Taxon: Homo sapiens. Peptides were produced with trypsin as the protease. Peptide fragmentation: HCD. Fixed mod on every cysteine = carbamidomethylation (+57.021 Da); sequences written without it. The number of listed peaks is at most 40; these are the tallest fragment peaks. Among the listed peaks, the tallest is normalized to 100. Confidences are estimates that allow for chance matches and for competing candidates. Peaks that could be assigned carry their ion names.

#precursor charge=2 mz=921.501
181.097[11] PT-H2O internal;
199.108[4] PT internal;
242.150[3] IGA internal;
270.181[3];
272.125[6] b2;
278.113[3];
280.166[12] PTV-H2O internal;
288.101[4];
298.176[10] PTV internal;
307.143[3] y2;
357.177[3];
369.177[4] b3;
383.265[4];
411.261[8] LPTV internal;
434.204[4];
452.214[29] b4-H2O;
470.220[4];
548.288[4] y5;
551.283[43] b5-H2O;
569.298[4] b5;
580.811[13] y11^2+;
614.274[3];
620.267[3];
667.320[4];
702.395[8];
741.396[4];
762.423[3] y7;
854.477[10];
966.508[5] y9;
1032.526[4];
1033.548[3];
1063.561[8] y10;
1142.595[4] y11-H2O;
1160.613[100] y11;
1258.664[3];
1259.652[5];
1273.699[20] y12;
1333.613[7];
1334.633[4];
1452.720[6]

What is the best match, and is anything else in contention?
1) [Carbamyl]-DLPTVLPPGFTIGAICK, probability 99%

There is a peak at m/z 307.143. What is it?
m/z 307.143 is due to y2, that is, the last 2 residues (CK), charge 1+.